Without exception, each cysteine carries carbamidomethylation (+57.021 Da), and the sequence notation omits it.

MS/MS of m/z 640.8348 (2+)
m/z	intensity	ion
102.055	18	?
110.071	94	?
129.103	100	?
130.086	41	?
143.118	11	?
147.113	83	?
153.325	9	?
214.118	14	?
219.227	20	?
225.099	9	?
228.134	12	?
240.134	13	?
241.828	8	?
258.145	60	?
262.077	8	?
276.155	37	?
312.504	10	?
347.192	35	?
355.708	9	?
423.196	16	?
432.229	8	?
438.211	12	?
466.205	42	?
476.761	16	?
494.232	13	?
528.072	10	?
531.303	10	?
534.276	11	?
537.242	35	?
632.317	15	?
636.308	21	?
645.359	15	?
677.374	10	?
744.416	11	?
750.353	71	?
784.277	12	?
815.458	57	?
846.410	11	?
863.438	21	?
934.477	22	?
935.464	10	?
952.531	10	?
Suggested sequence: not identified

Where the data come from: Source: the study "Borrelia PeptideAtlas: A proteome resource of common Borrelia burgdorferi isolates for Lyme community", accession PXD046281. Sample species: Borreliella burgdorferi.